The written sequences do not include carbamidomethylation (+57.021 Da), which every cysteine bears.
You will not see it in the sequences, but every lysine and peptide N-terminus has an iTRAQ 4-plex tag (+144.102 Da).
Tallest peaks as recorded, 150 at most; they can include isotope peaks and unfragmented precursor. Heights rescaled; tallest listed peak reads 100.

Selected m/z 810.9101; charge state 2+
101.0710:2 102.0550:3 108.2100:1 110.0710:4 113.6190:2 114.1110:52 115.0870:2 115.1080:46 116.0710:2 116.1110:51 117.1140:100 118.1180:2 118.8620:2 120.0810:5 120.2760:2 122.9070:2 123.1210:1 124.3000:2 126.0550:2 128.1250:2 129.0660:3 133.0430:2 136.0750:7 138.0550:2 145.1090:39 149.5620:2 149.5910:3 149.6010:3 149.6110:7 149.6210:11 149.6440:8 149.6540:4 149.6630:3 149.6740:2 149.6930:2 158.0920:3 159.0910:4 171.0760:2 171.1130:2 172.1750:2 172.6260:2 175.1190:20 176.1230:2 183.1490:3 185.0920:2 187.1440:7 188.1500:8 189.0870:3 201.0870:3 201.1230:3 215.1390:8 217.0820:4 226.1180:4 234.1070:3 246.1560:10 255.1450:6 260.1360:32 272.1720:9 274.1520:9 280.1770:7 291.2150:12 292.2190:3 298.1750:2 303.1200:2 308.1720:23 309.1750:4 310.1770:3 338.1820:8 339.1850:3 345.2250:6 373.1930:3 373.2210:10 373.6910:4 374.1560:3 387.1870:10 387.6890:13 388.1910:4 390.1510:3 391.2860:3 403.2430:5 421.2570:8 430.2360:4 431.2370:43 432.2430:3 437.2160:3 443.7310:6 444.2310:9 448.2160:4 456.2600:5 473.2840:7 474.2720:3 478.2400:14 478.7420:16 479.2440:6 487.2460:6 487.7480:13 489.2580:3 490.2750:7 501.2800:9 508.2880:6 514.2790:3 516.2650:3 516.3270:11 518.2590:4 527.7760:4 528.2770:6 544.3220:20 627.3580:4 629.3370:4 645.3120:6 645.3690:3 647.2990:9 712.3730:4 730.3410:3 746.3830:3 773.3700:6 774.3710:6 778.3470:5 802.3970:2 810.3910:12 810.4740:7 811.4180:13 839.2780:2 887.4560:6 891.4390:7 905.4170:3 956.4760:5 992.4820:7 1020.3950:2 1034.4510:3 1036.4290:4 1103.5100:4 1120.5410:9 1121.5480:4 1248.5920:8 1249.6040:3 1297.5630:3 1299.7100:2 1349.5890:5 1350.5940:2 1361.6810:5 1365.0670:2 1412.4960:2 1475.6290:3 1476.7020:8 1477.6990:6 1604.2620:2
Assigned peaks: 175.1190 is y1 | 778.3470 is y6 | 891.4390 is y7 | 992.4820 is y8 | 1120.5410 is y9 | 1248.5920 is y10 | 1361.6810 is y11 | 260.1360 is b1 | 373.2210 is b2 | 501.2800 is b3 | 629.3370 is b4 | 158.0920 is y1-NH3 | 437.2160 is y7-H2O++ | 1103.5100 is y9-NH3 | 712.3730 is b5-H2O | 345.2250 is a2 | 473.2840 is a3 | 802.3970 is precursor-NH3++ | 101.0710 is imm. Q | 102.0550 is imm. E | 145.1090 is intact tag | 114.1110 is reporter ion | 115.1080 is reporter ion | 116.1110 is reporter ion | 117.1140 is reporter ion | 118.1180 is reporter ion isotope | 176.1230 is y1 isotope | 1121.5480 is y9 isotope | 1249.6040 is y10 isotope
Suggested sequence: DIQQTLTQNMER
Estimated probability: 99%
Theoretical neutral mass: 1619.8059 Da
Mass error: -0.2 ppm
Explained intensity: 41%
Neutral mass: 1619.806 Da

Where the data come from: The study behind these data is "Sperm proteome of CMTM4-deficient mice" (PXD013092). Sample species: Mus musculus. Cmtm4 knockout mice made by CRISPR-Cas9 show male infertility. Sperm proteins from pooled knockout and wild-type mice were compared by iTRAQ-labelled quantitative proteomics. Sample details: material: sperm; itraq mix: Cmtm4 knockout and wild type. The enzyme used for digestion was trypsin. Acquired on Q Exactive.